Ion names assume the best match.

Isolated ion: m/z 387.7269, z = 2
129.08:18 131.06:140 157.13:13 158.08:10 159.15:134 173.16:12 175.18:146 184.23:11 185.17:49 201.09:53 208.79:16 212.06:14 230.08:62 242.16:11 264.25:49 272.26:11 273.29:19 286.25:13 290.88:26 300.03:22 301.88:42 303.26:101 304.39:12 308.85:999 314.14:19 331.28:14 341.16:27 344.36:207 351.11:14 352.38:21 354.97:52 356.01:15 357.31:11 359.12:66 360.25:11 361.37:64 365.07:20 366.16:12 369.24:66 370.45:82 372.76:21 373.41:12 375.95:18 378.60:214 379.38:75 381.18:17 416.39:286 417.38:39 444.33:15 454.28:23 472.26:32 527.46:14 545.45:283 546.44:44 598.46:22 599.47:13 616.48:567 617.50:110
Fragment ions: y1 = 175.18, y2 = 303.26, y3 = 416.39, y4 = 545.45, y5 = 616.48, y5²⁺ = 308.85, y6²⁺ = 344.36, b2 = 159.15, b3 = 230.08, b4 = 359.12, b5 = 472.26, y5-H2O = 598.46, b4-H2O = 341.16, b5-H2O = 454.28, a2 = 131.06, p-H2O²⁺ = 378.60, b4 isotope = 360.25, y3 isotope = 417.38, y4 isotope = 546.44, y5 isotope = 617.50
ID: SAAELKR
Reliability: near certain
Elemental formula: C32H59N11O11 | Calculated monoisotopic mass: 773.4396 Da | Error: -0.4 ppm | Matched intensity: 78% | Bond coverage: 6 of 6

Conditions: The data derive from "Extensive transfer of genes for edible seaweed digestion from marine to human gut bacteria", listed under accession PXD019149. The sample derives from Bacteroides thetaiotaomicron. Proteins were cut into peptides with trypsin. MS instrument: LTQ Orbitrap Classic | fragmentation: CID. Fragments were measured at unit resolution, so match them within 0.5 m/z.